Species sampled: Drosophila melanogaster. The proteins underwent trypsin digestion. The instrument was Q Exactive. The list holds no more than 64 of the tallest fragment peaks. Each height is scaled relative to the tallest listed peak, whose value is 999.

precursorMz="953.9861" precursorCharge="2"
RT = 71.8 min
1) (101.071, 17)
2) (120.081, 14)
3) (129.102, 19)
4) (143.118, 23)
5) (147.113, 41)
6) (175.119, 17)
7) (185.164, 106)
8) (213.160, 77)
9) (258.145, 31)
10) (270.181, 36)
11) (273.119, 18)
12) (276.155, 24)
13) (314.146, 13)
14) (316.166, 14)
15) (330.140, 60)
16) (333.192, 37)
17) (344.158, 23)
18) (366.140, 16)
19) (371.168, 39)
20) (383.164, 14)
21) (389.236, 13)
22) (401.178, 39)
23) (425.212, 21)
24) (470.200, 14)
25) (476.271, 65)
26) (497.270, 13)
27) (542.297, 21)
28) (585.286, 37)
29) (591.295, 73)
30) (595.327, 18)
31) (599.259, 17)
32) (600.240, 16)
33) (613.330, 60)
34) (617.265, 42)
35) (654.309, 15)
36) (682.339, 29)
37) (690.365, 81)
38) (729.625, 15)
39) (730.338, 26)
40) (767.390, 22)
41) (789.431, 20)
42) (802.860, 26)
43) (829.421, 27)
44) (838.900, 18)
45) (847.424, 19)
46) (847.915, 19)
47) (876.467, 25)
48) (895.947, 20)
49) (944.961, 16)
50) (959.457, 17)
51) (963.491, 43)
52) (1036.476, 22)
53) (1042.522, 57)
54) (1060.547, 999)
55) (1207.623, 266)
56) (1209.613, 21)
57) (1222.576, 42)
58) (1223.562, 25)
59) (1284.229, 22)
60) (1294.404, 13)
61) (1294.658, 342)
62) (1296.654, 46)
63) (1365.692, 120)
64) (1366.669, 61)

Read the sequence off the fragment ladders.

The precursor, m/z 953.9861 with charge state 2+, has neutral mass 1905.958 Da.

Reading from the C-terminal end, the y series starts at water plus a proton (19.018):
y1 147.113: +128.095 = K
y2 276.155: +129.042 = E
y3 389.236: +113.081 = L/I
y4 476.271: +87.035 = S
y5 591.295: +115.024 = D
y6 690.365: +99.070 = V
y7 789.431: +99.066 = V
y8 876.467: +87.036 = S
y9 963.491: +87.024 = S
y10 1060.547: +97.056 = P
y11 1207.623: +147.076 = F
y12 1294.658: +87.035 = S
y13 1365.692: +71.034 = A
Last y -> MH+ (whole peptide): 541.27 = a stretch that the mass alone does not identify

b ladder (N-terminus first), start = proton (1.007):
b2 213.160: +212.153 = a gap that fits L/I + V (order open)
b3 270.181: +57.021 = G
b? 542.297: +272.116 = a stretch that the mass alone does not identify
b? 613.330: +71.033 = A
b? 847.424: +234.094 = a gap that fits A + Y, or F + S, or H + P (order open)

Putting the steps together: <gap 212.153>G<gap 272.116>ASFPSSVVDSLEK. This is not a full sequence. Any L could be I.

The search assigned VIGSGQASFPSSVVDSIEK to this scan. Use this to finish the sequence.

212.153: VI, 212.152 by calculation
272.116: SGQ, 272.112 by calculation
The whole peptide comes to 1905.968 Da, against 1905.958 measured.

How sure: 90%
Assignments: {"147.11": "y1", "276.16": "y2", "389.24": "y3", "476.27": "y4", "591.30": "y5", "690.37": "y6", "789.43": "y7", "876.47": "y8", "963.49": "y9", "1060.55": "y10", "1207.62": "y11", "1294.66": "y12", "1365.69": "y13", "847.92": "y17(2+)", "213.16": "b2", "270.18": "b3", "542.30": "b6", "613.33": "b7", "847.42": "b9", "129.10": "y1-H2O", "258.15": "y2-H2O", "838.90": "y17-H2O(2+)", "895.95": "y18-NH3(2+)", "595.33": "b7-H2O", "829.42": "b9-H2O", "185.16": "a2", "273.12": "internal SGQ", "330.14": "internal GSGQ", "344.16": "internal SGQA", "585.29": "internal PSSVVD", "101.07": "immonium Q", "120.08": "immonium F"}